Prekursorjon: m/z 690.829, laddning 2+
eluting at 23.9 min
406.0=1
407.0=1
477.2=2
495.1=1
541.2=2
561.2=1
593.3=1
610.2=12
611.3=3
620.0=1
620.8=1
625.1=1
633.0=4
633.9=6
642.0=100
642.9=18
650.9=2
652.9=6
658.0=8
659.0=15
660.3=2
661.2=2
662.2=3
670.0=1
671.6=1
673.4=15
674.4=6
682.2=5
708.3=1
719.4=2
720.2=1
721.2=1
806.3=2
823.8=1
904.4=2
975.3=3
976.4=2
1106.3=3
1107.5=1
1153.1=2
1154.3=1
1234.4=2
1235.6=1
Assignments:
- y4+, 477.2
- y6+ +PV, 673.4
- b9+, 904.4
- b10+ +A, 975.3
- b11+ +M, 1106.3
- b12+ +Q, 1234.4
- b7-H3PO4+, 610.2
- b9-H3PO4+, 806.3
- p-H3PO4++, 642.0
- b7-H3PO4+ iso1, 611.3
- y6+ iso1, 674.4
- b10+ iso1, 976.4
- b11+ iso1, 1107.5
Best candidate: ARGQGAS[+79.9663]PVAMQK (high, 99%)
Mods: phosphorylation on S7
Formula: C53H94N19O20PS
Share of listed intensity explained: 62%
Protein: Vinculin (Vcl, Q64727)
Taxon: Mus musculus
Observed mass: 1379.643 Da
Residues the ladder does not order: A1-S7, P8-V9

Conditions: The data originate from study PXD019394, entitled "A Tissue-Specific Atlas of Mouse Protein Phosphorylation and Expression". Taxon: Mus musculus. Cleavage enzyme: trypsin. Measured on LTQ Orbitrap (CID). Expect fragment mass errors of up to 0.5 m/z.